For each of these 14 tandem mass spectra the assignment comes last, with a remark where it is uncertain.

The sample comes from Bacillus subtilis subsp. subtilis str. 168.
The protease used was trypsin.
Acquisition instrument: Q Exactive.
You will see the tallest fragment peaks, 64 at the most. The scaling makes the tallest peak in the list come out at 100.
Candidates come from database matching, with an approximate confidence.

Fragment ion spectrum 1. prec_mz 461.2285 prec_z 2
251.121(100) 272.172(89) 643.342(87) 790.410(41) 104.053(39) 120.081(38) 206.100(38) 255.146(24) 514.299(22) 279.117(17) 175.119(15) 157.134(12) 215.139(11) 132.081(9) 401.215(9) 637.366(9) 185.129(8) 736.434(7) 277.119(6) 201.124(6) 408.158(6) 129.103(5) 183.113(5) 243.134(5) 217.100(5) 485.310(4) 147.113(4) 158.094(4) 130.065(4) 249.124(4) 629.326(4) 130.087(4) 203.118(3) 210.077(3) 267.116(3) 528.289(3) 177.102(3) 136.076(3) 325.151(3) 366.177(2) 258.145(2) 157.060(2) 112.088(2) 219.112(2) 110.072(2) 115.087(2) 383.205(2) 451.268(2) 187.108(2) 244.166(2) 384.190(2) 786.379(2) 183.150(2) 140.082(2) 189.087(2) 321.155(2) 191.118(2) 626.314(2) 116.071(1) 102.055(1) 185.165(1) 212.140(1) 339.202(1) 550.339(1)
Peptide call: no confident match

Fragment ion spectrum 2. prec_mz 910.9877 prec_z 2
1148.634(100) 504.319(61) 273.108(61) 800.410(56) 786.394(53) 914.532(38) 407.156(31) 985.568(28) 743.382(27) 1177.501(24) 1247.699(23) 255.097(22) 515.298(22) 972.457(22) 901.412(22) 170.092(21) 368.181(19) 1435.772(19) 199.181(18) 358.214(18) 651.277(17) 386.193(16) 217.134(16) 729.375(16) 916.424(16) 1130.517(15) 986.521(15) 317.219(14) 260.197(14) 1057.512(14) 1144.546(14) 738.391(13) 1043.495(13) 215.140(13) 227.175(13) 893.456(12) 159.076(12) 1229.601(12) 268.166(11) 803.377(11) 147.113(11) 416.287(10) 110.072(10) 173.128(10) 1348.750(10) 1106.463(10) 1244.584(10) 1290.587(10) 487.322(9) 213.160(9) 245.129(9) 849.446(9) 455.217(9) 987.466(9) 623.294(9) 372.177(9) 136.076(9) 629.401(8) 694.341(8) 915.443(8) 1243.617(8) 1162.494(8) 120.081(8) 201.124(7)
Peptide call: E(+14.02)EISTVYAGDIAAAVGLK 0.45 / EE(+14.02)ISTVYAGDIAAAVGLK 0.45
Annotation (best match): 136.076 (immonium Y), 147.113 (y1), 255.097 (b2-H2O), 260.197 (y2), 273.108 (b2), 317.219 (y3), 368.181 (b3-H2O), 386.193 (b3), 407.156 (internal-YAGD), 416.287 (y4), 455.217 (b4-H2O), 487.322 (y5), 629.401 (y7), 914.532 (y10), 985.568 (y11), 1148.634 (y12), 1247.699 (y13), 1348.750 (y14), 1435.772 (y15)

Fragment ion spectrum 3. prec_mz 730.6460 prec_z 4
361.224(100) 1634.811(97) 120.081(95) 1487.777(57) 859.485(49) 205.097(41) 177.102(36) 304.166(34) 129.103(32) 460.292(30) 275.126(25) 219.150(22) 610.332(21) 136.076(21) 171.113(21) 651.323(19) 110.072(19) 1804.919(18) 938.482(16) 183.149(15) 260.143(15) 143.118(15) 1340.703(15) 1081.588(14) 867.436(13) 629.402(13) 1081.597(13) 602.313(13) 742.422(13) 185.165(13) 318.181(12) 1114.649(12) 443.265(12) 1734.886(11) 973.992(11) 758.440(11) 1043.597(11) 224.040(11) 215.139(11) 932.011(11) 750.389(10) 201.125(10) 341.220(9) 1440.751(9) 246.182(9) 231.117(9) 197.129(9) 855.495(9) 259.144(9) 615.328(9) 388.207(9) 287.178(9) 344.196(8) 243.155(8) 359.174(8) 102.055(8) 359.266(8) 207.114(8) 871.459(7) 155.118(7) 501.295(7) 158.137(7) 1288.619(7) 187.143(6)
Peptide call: HHIIPDRIEAGTFM(+15.99)VAAAITEGNVLVK isolated at M+1 0.99
Calculated monoisotopic mass: 2917.5484 Da | Stretches of unproven order: P5-T12, G22-V24, V26-K27
Annotation: 102.055 (immonium E), 110.072 (immonium H), 120.081 (immonium F), 129.103 (y1-H2O), 143.118 (internal-VA-CO), 171.113 (internal-VA), 187.143 (internal-IT-CO), 197.129 (internal-IT-H2O), 215.139 (internal-IT), 246.182 (y2), 275.126 (b2), 359.266 (y3), 388.207 (b3), 501.295 (b4), 602.313 (b16+++), 629.402 (y6), 758.440 (y7), 859.485 (y8), 867.436 (b15++), 938.482 (b17++), 973.992 (b18++), 1043.597 (y10), 1114.649 (y11), 1340.703 (b12), 1487.777 (b13), 1634.811 (b14), 1804.919 (b16)

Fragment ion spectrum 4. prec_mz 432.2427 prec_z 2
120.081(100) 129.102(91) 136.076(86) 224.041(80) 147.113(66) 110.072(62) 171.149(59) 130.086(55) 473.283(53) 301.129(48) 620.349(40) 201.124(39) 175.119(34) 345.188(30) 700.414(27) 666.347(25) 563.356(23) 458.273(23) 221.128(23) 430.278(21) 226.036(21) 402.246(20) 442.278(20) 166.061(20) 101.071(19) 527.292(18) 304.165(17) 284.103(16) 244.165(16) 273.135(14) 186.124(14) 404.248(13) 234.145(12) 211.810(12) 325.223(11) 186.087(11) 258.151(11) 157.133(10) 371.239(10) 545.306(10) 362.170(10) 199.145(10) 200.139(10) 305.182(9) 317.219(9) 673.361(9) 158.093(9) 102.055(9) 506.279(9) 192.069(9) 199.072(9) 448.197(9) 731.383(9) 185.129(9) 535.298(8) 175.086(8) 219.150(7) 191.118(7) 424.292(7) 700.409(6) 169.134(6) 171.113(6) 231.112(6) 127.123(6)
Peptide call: YHFVGIK 0.95
Calculated monoisotopic mass: 862.4701 Da | Error: +0.8 ppm | Stretches of unproven order: G5-I6
Annotation: 110.072 (immonium H), 120.081 (immonium F), 129.102 (y1-H2O), 130.086 (y1-NH3), 136.076 (immonium Y), 147.113 (y1), 273.135 (a2), 301.129 (b2), 304.165 (internal-FVG), 317.219 (y3), 448.197 (b3), 563.356 (y5), 700.414 (y6)

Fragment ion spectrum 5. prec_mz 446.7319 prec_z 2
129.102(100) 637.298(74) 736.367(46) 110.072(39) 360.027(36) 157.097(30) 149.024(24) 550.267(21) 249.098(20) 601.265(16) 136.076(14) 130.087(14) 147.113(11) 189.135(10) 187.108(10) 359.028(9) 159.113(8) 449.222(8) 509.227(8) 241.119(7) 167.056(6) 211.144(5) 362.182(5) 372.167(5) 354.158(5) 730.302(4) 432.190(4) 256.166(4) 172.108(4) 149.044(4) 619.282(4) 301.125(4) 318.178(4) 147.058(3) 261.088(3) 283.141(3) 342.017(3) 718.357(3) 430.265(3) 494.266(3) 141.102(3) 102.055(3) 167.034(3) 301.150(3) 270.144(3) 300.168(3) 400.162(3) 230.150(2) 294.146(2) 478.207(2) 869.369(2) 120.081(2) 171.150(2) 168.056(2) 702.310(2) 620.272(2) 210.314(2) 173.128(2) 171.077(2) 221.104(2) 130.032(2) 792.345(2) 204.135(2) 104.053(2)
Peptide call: GVVSTMER(+14.02) 0.90
Calculated monoisotopic mass: 891.4484 Da | Error: +0.9 ppm | Stretches of unproven order: G1-V2
Annotation: 102.055 (immonium E), 104.053 (immonium M), 129.102 (a2), 157.097 (b2), 159.113 (internal-VS-CO), 172.108 (y1-NH3), 187.108 (internal-VS), 189.135 (y1), 256.166 (b3), 300.168 (y2-H2O), 301.150 (y2-NH3), 318.178 (y2), 432.190 (y3-NH3), 449.222 (y3), 550.267 (y4), 619.282 (y5-H2O), 620.272 (y5-NH3), 637.298 (y5), 718.357 (y6-H2O), 736.367 (y6)

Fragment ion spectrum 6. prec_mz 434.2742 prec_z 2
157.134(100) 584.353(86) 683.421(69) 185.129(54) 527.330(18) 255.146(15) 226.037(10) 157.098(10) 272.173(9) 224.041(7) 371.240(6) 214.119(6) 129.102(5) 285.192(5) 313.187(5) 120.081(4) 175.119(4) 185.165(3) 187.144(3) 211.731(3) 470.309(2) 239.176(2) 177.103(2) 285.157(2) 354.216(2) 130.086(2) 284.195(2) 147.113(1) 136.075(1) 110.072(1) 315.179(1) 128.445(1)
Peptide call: AIVGGVVPR 0.99
Calculated monoisotopic mass: 866.5338 Da | Error: +0.1 ppm | Stretches of unproven order: A1-I2
Annotation: 129.102 (internal-VG-CO), 157.098 (internal-VG), 157.134 (a2), 175.119 (y1), 185.129 (b2), 214.119 (internal-VGG), 255.146 (y2-NH3), 272.173 (y2), 284.195 (b3), 313.187 (internal-VGGV), 354.216 (y3-NH3), 371.240 (y3), 470.309 (y4), 527.330 (y5), 584.353 (y6), 683.421 (y7)

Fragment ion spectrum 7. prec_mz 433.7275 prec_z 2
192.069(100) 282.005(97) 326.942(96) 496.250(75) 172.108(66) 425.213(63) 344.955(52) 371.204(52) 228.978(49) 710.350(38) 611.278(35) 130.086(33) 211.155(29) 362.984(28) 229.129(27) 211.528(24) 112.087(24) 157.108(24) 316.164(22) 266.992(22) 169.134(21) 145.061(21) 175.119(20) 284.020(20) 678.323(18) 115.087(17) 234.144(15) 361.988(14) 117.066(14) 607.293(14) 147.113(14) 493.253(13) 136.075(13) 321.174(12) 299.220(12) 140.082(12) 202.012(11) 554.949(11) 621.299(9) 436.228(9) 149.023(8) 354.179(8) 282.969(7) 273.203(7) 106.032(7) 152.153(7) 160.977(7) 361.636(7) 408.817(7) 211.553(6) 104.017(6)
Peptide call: RVDYSGR(+14.02) 0.90
Calculated monoisotopic mass: 865.4406 Da | Error: -0.2 ppm | Stretches of unproven order: Y4-S5
Annotation: 112.087 (immonium R-NH3), 136.075 (immonium Y), 172.108 (y1-NH3), 229.129 (y2-NH3), 316.164 (y3-NH3), 354.179 (b3-NH3), 371.204 (b3), 425.213 (prec-NH3++), 496.250 (y4), 611.278 (y5), 621.299 (b5), 678.323 (b6), 710.350 (y6)

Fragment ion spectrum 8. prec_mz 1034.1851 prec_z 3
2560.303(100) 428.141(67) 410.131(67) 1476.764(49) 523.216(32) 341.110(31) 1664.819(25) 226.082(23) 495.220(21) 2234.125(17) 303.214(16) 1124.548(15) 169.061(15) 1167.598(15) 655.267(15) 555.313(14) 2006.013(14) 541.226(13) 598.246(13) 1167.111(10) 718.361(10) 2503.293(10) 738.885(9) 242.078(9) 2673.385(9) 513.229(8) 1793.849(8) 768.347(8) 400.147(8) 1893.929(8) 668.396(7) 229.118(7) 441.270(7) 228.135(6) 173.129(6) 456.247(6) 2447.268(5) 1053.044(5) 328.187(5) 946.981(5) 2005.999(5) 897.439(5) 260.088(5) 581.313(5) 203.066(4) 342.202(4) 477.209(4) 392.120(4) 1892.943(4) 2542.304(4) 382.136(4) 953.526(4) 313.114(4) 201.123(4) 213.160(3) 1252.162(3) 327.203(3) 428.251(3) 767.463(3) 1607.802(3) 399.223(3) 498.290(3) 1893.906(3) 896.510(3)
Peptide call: AN(-17.03)GDSIGGIVEVIVEGMPVGVGSYVHYDRK 0.75
Annotation: 169.061 (b2), 173.129 (internal-SI-CO), 201.123 (internal-SI), 203.066 (internal-DS), 213.160 (internal-IV), 226.082 (b3), 228.135 (internal-IGG), 229.118 (internal-VE), 242.078 (internal-GDS-H2O), 260.088 (internal-GDS), 303.214 (y2), 313.114 (a4), 327.203 (internal-GGIV), 328.187 (internal-VEV), 341.110 (b4), 342.202 (internal-IVE), 399.223 (internal-GIVE), 400.147 (a5), 410.131 (b5-H2O), 428.141 (b5), 441.270 (internal-IVEV), 513.229 (a6), 523.216 (b6-H2O), 541.226 (b6), 581.313 (y4), 598.246 (b7), 655.267 (b8), 718.361 (y5), 738.885 (y13++), 768.347 (b9), 897.439 (y16++), 946.981 (y17++), 1053.044 (y19++), 1124.548 (y9), 1167.111 (y21++), 1252.162 (y23++), 1476.764 (y13), 1607.802 (y14), 1664.819 (y15), 1793.849 (y16), 1892.943 (y17), 2006.013 (y18), 2234.125 (y20), 2503.293 (y23), 2542.304 (y24-H2O), 2560.303 (y24), 2673.385 (y25)

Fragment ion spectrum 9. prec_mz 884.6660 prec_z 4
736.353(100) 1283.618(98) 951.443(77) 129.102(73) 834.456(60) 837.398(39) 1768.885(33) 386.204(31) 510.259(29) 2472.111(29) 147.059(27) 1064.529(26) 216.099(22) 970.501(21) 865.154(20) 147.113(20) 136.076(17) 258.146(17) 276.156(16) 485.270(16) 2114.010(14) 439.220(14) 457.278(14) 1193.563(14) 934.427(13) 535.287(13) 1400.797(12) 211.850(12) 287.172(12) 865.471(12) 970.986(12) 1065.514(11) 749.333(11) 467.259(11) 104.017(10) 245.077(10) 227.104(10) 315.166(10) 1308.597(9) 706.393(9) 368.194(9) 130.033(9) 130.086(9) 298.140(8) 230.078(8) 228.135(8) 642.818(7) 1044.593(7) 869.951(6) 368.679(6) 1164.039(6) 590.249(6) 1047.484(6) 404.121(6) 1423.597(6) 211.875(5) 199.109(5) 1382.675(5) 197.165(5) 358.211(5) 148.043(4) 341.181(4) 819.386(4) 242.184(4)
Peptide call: KLGGAAHAQPIKLDYC[+71.0371]SN[+0.9840]C[+71.0371]NDELNTPEAYEK 0.60 / KLGGAAHAQPIKLDYC[+71.0371]SNC[+71.0371]N[+0.9840]DELNTPEAYEK 0.10
Annotation (best match): 129.102 (y1-H2O), 130.086 (y1-NH3), 136.076 (immonium Y), 147.113 (y1), 199.109 (internal-TP), 216.099 (internal-NT), 227.104 (internal-PE), 228.135 (internal-LN), 230.078 (internal-ND), 242.184 (b2), 245.077 (internal-DE), 258.146 (y2-H2O), 276.156 (y2), 298.140 (internal-PEA), 368.679 (y6++), 404.121 (internal-N[+0.9840]C[+71.0371]N), 439.220 (y3), 510.259 (y4), 590.249 (internal-PEAYE), 706.393 (b8), 736.353 (y6), 819.386 (y7-H2O), 834.456 (b9), 837.398 (y7), 934.427 (y8-NH3), 951.443 (y8), 970.501 (b18++), 1044.593 (b11), 1047.484 (y9-NH3), 1064.529 (y9), 1193.563 (y10), 1308.597 (y11), 1400.797 (b14), 2114.010 (b19), 2472.111 (b22)

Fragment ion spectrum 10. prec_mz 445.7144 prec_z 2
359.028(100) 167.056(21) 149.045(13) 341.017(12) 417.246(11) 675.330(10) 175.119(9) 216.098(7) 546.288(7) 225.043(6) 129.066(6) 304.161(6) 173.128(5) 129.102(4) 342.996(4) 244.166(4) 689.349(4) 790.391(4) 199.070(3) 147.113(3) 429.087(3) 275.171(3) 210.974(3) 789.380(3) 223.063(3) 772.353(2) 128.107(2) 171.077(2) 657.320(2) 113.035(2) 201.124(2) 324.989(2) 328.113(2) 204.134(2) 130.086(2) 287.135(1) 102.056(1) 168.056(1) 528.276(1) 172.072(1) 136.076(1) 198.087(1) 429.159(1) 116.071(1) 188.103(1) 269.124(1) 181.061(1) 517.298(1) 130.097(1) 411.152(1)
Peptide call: TNEEIER 0.99
Calculated monoisotopic mass: 889.4141 Da | Error: +0.1 ppm | Stretches of unproven order: none
Annotation: 102.056 (immonium E), 175.119 (y1), 188.103 (a2), 198.087 (b2-H2O), 199.070 (b2-NH3), 216.098 (b2), 287.135 (y2-NH3), 304.161 (y2), 328.113 (b3-NH3), 417.246 (y3), 528.276 (y4-H2O), 546.288 (y4), 657.320 (y5-H2O), 675.330 (y5), 772.353 (y6-NH3), 789.380 (y6)

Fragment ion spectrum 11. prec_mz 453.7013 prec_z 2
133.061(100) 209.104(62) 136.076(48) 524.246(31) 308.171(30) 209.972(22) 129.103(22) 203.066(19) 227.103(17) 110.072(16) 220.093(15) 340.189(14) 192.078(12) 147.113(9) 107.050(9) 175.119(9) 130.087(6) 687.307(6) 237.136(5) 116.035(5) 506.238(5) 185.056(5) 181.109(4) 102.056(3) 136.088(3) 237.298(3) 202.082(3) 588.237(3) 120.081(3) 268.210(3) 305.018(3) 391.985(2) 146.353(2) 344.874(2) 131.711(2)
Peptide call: AHVTDYSN 0.98
Calculated monoisotopic mass: 905.3879 Da | Error: +0.2 ppm | Stretches of unproven order: A1-H2, T4-D5
Annotation: 110.072 (immonium H), 116.035 (y1-NH3), 133.061 (y1), 136.076 (immonium Y), 181.109 (a2), 202.082 (y2-H2O), 203.066 (y2-NH3), 209.104 (b2), 220.093 (y2), 237.136 (internal-HV), 308.171 (b3), 506.238 (b5-H2O), 524.246 (b5), 687.307 (b6)

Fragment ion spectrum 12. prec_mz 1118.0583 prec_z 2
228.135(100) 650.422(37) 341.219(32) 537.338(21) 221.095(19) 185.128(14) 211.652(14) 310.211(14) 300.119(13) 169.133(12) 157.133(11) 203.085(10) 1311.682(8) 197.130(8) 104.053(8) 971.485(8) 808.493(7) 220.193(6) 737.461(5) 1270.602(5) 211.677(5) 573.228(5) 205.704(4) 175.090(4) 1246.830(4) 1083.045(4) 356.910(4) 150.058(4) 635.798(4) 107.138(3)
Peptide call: LNIPVISAGMDTVTESAMAIAM 0.90
Calculated monoisotopic mass: 2234.0997 Da | Error: +1.1 ppm | Stretches of unproven order: L1-N2, P4-V5, G9-V13, T14-I20
Annotation: 104.053 (immonium M), 150.058 (y1), 157.133 (internal-AI-CO), 169.133 (internal-PV-CO), 185.128 (internal-AI), 197.130 (internal-PV), 203.085 (y2-H2O), 221.095 (y2), 228.135 (b2), 310.211 (internal-IPV), 341.219 (b3), 537.338 (b5), 650.422 (b6), 737.461 (b7), 808.493 (b8), 1311.682 (b13)

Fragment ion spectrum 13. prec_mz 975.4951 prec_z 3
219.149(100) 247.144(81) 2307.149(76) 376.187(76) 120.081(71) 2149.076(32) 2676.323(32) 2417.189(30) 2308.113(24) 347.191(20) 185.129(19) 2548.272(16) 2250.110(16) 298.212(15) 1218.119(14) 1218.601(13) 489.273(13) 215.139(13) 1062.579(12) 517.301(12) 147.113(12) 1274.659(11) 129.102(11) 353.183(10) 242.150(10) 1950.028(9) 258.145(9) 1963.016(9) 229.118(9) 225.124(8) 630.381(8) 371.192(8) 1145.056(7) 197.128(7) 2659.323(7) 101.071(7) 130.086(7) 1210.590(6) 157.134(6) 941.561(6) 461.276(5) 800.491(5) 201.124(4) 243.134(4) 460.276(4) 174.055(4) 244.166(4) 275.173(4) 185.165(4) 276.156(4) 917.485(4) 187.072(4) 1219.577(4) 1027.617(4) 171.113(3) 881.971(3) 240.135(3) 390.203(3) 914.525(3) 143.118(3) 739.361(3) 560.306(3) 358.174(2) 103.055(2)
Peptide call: FVELQGTGEEATFSREDLNGLLGLAEK isolated at M+1 0.99
Calculated monoisotopic mass: 2922.4611 Da | Stretches of unproven order: F1-V2, G8-E9, T12-D17, G20-L21
Annotation: 101.071 (immonium Q), 120.081 (immonium F), 129.102 (y1-H2O), 130.086 (y1-NH3), 143.118 (internal-GL-CO), 147.113 (y1), 157.134 (internal-LA-CO), 171.113 (internal-GL), 185.129 (internal-LA), 187.072 (internal-GE), 201.124 (internal-VE-CO), 215.139 (internal-EL-CO), 219.149 (a2), 225.124 (internal-EL-H2O), 229.118 (internal-VE), 242.150 (internal-LQ), 243.134 (internal-EL), 247.144 (b2), 258.145 (y2-H2O), 276.156 (y2), 347.191 (y3), 353.183 (internal-ELQ-H2O), 358.174 (b3-H2O), 371.192 (internal-ELQ), 376.187 (b3), 460.276 (y4), 461.276 (a4), 489.273 (b4), 517.301 (y5), 630.381 (y6), 800.491 (y8), 881.971 (y16++), 914.525 (y9), 917.485 (y17++), 1027.617 (y10), 1145.056 (y22-H2O++), 1218.119 (y23++), 1274.659 (y24++), 1963.016 (y18), 2149.076 (y20), 2250.110 (y21), 2307.149 (y22), 2417.189 (y23-H2O), 2548.272 (y24), 2659.323 (y25-H2O)

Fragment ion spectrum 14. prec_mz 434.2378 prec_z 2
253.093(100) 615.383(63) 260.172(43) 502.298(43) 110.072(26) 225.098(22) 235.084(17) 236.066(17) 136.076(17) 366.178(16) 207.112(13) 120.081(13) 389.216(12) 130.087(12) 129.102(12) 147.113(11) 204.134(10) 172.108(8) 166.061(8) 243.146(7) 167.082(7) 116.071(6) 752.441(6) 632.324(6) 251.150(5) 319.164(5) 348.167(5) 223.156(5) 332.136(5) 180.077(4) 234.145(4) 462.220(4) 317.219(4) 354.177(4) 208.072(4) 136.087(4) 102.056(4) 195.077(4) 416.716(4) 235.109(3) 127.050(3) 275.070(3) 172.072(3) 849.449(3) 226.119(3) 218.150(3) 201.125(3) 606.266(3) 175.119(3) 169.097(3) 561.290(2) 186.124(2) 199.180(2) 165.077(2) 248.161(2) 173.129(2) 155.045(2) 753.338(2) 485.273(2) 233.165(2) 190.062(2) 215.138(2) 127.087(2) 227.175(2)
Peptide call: DHLIEAR(+14.02) 0.85
Calculated monoisotopic mass: 866.4610 Da | Error: +0.0 ppm | Stretches of unproven order: A6-R7
Annotation: 102.056 (immonium E), 110.072 (immonium H), 172.108 (y1-NH3), 199.180 (internal-LI-CO), 223.156 (internal-HL-CO), 225.098 (a2), 227.175 (internal-LI), 235.084 (b2-H2O), 243.146 (y2-NH3), 251.150 (internal-HL), 253.093 (b2), 260.172 (y2), 348.167 (b3-H2O), 366.178 (b3), 389.216 (y3), 485.273 (y4-NH3), 502.298 (y4), 615.383 (y5), 752.441 (y6)